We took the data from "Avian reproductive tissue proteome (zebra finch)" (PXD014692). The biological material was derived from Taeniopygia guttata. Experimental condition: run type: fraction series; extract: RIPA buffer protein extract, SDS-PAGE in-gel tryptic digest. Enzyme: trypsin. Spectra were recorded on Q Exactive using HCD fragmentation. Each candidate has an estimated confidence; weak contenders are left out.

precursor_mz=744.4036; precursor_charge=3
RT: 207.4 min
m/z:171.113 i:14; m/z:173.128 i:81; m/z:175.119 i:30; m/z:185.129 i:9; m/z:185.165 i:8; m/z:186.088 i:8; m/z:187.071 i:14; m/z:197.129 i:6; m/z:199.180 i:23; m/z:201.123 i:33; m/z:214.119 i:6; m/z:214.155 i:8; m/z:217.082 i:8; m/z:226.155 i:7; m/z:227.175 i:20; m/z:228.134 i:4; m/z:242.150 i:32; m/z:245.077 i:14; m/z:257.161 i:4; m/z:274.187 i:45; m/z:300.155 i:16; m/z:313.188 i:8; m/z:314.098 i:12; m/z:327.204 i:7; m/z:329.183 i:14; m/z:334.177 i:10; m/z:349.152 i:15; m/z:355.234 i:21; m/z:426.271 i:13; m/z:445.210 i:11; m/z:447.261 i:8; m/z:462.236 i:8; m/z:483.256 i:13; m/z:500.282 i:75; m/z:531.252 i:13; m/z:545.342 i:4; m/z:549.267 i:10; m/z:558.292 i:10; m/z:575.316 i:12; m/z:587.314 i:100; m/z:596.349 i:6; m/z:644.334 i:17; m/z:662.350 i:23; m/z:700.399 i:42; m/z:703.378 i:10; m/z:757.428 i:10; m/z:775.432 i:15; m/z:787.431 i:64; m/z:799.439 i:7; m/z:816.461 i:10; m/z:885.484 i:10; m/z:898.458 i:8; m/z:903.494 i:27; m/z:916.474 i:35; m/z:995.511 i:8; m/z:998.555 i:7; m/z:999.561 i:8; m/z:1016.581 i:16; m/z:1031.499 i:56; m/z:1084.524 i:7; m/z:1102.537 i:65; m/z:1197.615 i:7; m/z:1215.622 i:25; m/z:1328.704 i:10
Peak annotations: y1 +R at 175.119, y2 +V at 274.187, y4 +PE at 500.282, y5 +S at 587.314, y6 +L at 700.399, y7 +S at 787.431, y8 +E at 916.474, y9 +D at 1031.499, y10 +A at 1102.537, y11 +L at 1215.622, y12 +I at 1328.704, b2 +TV at 201.123, b3 +Q at 329.183, b5 +GY at 549.267, b6 +L at 662.350, b7 +I at 775.432, b8 +Q at 903.494, b9 +I at 1016.581, y2-NH3 at 257.161, y4-NH3 at 483.256, y8-H2O at 898.458, y10-H2O at 1084.524, y11-H2O at 1197.615, b5-H2O at 531.252, b6-H2O at 644.334, b7-H2O at 757.428, b8-H2O at 885.484, a2 at 173.128, int(LA) at 185.129, int(QG) at 186.088, int(AD) at 187.071, int(LI-CO) at 199.180, int(IQ-CO) at 214.155, int(ES) at 217.082, int(LI) at 227.175, int(VQ) at 228.134, int(IQ) at 242.150, int(DE) at 245.077, int(LAD) at 300.155, int(GYL) at 334.177, int(QGY) at 349.152, int(LIQ) at 355.234, int(QILA) at 426.271, int(GYLI) at 447.261, int(QGYL) at 462.236
Leading candidate: TVQGYLIQILADESLSPEVR, probability 99%
Modified residues: none; Precursor mass error: +2.0 ppm; Matched intensity: 87%; Measured neutral mass: 2230.189 Da